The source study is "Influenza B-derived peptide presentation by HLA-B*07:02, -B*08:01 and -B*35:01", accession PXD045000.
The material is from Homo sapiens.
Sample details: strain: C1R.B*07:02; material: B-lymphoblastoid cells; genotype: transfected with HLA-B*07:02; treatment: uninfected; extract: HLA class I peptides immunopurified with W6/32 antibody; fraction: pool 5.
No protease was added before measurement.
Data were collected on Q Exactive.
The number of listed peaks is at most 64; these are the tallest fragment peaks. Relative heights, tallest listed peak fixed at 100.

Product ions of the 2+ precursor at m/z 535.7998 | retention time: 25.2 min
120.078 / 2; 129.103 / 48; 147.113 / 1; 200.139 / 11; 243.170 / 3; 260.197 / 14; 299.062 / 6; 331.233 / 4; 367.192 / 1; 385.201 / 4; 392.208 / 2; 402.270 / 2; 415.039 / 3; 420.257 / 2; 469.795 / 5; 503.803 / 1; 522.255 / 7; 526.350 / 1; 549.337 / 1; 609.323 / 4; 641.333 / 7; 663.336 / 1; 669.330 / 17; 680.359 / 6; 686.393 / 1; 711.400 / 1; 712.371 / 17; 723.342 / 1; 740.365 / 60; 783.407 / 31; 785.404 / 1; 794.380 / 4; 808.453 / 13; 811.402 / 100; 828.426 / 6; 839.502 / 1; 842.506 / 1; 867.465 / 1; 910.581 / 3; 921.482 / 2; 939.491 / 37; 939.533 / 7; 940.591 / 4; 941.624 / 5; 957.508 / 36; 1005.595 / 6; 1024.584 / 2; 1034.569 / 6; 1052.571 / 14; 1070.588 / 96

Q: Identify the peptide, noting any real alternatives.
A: MPRHFAAKL
Posterior probability: 0.99

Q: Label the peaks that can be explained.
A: immonium F 120.078 | int. AK 200.139 | y2-NH3+ 243.170 | y2+ 260.197 | y3+ 331.233 | b3-H2O+ 367.192 | b3+ 385.201 | y4+ 402.270 | b4+ 522.255 | y5+ 549.337 | int. PRHFA 609.323 | a5+ 641.333 | b5+ 669.330 | int. PRHFAA 680.359 | y6+ 686.393 | a6+ 712.371 | b6-NH3+ 723.342 | b6+ 740.365 | a7+ 783.407 | b7-NH3+ 794.380 | b7+ 811.402 | y7+ 842.506 | b8-H2O+ 921.482 | b8+ 939.491 | parent+ 1070.588